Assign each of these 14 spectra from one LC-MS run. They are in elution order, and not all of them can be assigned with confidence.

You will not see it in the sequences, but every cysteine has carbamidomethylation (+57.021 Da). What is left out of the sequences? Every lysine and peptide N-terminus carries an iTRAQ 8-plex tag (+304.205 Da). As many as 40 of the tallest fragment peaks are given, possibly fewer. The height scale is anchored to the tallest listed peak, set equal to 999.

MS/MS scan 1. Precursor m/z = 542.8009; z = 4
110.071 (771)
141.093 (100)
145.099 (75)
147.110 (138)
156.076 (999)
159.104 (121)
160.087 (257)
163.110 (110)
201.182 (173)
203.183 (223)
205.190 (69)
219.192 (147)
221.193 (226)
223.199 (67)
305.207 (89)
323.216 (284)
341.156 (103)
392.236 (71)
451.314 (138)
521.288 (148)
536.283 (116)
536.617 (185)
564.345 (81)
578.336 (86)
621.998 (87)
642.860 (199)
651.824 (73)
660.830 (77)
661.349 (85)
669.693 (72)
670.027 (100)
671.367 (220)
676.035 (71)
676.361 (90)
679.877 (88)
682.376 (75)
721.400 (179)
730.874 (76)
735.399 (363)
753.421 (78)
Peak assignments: {"451.314": "y1+", "651.824": "y7++"}
Best hit: KEDRECYQK (35%); alternatively NGYSFRQEFQRK (10%)

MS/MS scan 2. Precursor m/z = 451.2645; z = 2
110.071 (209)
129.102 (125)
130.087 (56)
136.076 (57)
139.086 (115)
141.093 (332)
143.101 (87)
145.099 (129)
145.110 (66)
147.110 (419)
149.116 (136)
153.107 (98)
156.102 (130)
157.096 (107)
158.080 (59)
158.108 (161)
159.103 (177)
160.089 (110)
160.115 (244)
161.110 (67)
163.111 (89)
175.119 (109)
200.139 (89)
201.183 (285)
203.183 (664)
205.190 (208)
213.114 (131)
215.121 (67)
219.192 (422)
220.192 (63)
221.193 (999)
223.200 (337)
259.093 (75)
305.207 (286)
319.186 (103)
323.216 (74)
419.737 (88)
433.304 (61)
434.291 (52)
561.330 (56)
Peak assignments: none made
Best hit: no reliable match

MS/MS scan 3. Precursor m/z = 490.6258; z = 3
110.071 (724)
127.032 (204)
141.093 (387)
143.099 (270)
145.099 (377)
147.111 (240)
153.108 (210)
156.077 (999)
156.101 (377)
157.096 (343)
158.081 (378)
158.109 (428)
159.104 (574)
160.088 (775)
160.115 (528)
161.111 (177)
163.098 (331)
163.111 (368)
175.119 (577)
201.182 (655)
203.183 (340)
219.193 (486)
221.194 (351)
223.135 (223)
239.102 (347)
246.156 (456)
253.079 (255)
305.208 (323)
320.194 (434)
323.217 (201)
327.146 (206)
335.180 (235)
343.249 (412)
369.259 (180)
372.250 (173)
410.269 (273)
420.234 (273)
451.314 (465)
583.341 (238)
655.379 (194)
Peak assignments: {"175.119": "y1+", "246.156": "y2+", "369.259": "b1++"}
Best hit: KTWAEAR (50%)

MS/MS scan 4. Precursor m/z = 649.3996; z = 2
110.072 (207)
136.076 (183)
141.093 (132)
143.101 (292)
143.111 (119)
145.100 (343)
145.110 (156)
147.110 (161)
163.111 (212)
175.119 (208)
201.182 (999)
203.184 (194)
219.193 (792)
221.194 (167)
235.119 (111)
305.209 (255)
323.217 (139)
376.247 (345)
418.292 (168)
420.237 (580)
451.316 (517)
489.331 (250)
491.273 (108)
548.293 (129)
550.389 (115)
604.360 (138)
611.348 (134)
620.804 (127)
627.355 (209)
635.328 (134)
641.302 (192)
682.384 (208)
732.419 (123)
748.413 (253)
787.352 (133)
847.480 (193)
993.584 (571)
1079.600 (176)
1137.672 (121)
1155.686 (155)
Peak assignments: {"305.209": "tag ion", "420.237": "b1+", "451.316": "y1+", "491.273": "b2+", "550.389": "y2+", "635.328": "b4+", "748.413": "b5+", "847.480": "b6+"}
Best hit: DASGIVK (70%)

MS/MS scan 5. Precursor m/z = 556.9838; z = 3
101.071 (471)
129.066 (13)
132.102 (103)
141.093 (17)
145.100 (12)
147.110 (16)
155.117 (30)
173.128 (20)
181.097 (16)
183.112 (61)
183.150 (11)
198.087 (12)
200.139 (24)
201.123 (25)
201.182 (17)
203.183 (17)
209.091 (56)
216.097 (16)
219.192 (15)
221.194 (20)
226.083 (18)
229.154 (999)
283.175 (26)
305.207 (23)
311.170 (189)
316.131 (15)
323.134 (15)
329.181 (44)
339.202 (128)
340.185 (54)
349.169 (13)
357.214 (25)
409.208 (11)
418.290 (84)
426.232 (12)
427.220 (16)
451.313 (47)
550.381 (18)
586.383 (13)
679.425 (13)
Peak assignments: {"101.071": "imm(Q)", "305.207": "tag ion", "418.290": "b1+", "451.313": "y1+", "550.381": "y2+", "586.383": "b3+", "679.425": "y3+"}
Best hit: IPAM(+15.99)QEEVK (55%)

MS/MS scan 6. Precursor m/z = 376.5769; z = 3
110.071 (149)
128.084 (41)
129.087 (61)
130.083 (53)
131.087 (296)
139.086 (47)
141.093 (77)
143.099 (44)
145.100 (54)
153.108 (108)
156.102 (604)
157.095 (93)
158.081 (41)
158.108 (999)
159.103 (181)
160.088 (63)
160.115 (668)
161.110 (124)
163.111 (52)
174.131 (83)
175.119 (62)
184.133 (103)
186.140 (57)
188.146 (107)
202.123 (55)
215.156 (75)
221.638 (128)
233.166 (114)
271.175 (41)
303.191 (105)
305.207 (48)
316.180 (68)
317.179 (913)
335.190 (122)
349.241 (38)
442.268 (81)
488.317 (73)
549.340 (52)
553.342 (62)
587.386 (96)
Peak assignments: {"110.071": "imm(H)", "175.119": "y1+", "221.638": "b1++", "271.175": "b2++", "442.268": "b1+", "488.317": "y4+", "587.386": "y5+"}
Best hit: HVVSLLR (40%)

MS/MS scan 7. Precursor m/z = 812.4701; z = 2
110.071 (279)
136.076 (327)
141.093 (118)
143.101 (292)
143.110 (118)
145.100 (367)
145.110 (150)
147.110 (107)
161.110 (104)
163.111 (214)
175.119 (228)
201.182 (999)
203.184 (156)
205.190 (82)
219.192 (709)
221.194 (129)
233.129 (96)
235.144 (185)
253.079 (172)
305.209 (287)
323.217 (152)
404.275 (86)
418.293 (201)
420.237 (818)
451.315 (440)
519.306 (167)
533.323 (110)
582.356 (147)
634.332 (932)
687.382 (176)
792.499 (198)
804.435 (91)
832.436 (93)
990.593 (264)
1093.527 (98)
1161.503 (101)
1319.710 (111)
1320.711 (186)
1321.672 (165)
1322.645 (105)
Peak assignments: {"305.209": "tag ion", "420.237": "b1+", "451.315": "y1+", "519.306": "b2+", "582.356": "y2+", "634.332": "b3+", "792.499": "y4+", "804.435": "a5+", "832.436": "b5+", "990.593": "y6+"}
Best hit: DVDPTPIMK (85%)
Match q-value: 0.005; Residues the ladder does not order: P4-T5, P6-I7

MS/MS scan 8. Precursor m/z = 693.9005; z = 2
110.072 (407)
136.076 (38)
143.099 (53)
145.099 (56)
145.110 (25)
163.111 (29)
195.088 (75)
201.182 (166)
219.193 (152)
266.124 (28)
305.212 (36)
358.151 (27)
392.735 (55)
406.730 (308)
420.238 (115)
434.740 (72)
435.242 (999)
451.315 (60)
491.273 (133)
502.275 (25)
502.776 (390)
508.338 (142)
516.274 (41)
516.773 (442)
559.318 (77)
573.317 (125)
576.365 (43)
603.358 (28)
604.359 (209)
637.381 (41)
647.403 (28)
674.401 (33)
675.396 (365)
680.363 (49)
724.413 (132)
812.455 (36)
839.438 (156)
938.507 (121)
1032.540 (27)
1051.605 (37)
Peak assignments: none made
Best hit: not identified

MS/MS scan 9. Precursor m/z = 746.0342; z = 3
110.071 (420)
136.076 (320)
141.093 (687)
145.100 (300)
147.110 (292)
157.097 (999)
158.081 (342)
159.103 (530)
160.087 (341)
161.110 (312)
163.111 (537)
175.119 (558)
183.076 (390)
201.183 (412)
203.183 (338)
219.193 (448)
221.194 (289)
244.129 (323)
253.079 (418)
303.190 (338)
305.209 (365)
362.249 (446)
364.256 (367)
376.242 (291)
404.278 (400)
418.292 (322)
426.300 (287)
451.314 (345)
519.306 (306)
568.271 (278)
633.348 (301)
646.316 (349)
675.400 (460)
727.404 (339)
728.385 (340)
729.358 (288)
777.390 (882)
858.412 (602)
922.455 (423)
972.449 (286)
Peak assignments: {"136.076": "imm(Y)", "175.119": "y1+", "305.209": "tag ion", "404.278": "b1+", "519.306": "b2+", "777.390": "b4+", "858.412": "y7+", "972.449": "y8+"}
Best hit: VDEEPYQVNPSELCPR (85%)
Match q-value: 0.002; Residues the ladder does not order: P5-V8, P10-P15

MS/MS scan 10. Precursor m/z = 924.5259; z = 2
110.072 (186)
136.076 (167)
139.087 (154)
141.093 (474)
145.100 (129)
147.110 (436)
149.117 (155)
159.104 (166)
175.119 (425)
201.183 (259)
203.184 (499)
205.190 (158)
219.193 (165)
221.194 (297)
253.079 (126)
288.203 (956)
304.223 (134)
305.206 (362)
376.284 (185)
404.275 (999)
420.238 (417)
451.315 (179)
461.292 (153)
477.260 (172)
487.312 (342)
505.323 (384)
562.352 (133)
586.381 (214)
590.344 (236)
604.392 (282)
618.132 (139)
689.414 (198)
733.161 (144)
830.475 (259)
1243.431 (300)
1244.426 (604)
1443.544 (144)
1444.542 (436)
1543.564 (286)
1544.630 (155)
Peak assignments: {"175.119": "y1+", "288.203": "y2+", "420.238": "b1+", "477.260": "b2+", "562.352": "a3+", "590.344": "b3+", "689.414": "b4+", "830.475": "y8+"}
Best hit: DGIVITDGSGLIDIR (90%)
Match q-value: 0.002; Residues the ladder does not order: I5-D7, G8-D13

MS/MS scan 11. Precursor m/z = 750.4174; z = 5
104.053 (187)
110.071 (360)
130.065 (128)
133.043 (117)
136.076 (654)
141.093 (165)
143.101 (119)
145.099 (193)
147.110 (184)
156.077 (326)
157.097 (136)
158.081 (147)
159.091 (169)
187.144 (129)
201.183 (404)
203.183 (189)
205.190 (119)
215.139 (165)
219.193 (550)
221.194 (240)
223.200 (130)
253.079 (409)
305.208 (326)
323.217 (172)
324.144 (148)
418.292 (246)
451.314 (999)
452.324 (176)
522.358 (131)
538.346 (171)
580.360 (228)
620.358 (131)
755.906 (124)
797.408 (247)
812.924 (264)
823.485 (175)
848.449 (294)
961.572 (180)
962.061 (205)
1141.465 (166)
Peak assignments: {"104.053": "imm(M)", "110.071": "imm(H)", "418.292": "b1+", "451.314": "y1+", "538.346": "y2+", "755.906": "b11++", "812.924": "b12++", "848.449": "b13++", "961.572": "y12++"}
Best hit: LVILHEEAEDGNAMPDLEKPVMAVSK (65%)

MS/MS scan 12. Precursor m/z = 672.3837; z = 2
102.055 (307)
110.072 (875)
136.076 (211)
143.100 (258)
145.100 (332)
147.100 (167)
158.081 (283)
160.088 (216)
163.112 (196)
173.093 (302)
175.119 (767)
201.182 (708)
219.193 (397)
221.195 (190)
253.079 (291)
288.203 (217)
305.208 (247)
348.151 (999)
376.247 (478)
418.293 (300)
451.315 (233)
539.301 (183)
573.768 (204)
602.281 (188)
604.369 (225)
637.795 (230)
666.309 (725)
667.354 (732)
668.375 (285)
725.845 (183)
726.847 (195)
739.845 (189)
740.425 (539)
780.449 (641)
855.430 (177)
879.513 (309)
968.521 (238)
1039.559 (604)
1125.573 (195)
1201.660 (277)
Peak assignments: {"175.119": "y1+", "376.247": "b1+", "604.369": "b3+", "855.430": "y7+", "968.521": "y8+"}
Best hit: ALDTFVFAR (65%)

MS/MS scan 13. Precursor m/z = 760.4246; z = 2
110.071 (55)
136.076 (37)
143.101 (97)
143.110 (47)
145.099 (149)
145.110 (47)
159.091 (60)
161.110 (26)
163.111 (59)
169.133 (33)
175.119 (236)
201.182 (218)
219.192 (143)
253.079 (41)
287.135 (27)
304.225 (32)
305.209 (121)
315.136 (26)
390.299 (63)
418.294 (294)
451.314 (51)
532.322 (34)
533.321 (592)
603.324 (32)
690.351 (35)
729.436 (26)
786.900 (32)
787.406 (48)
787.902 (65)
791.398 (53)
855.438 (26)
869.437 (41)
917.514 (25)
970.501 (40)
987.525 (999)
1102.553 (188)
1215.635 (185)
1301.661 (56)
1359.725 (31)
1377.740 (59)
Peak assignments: {"159.091": "imm(W)", "175.119": "y1+", "287.135": "y2-NH3+", "305.209": "tag ion", "390.299": "a1+", "418.294": "b1+", "533.321": "b2+", "603.324": "y4+", "690.351": "y5+", "729.436": "b4+", "791.398": "y6+", "917.514": "b6+", "970.501": "y8-NH3+", "987.525": "y8+", "1102.553": "y9+"}
Best hit: IDPVTSWLER (90%)
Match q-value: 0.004; Residues the ladder does not order: P3-V4, W7-E9

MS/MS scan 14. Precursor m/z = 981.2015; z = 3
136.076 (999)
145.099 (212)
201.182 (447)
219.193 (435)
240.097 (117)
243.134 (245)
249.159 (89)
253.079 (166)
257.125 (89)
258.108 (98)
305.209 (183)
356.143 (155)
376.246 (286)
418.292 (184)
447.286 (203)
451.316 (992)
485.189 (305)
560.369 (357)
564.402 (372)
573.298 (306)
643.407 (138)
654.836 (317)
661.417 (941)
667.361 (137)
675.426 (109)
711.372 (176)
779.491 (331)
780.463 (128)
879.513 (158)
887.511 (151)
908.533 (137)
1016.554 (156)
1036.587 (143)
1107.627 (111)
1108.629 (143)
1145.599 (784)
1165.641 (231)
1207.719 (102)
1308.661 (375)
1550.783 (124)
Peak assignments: {"136.076": "imm(Y)", "240.097": "internal-EQ-H2O", "243.134": "internal-IE", "258.108": "internal-EQ", "305.209": "tag ion", "356.143": "internal-PEE", "376.246": "b1+", "447.286": "b2+", "451.316": "y1+", "485.189": "internal-PEEE", "560.369": "b3+", "564.402": "y2+", "643.407": "b4-H2O+", "661.417": "b4+", "675.426": "y3-NH3+", "779.491": "y4+", "887.511": "b6+", "908.533": "y5+", "1016.554": "b7+", "1036.587": "y6+", "1145.599": "b8+", "1165.641": "y7+", "1308.661": "b9+", "1550.783": "b11+"}
Best hit: AALTPEEEYIELIEQESQIK (99%)
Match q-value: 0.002; Residues the ladder does not order: P5-E6, I10-E11, S17-Q18

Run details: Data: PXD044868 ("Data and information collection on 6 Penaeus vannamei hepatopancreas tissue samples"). Taxonomy: Penaeus vannamei. The proteins had been digested by trypsin. Acquired on Q Exactive HF.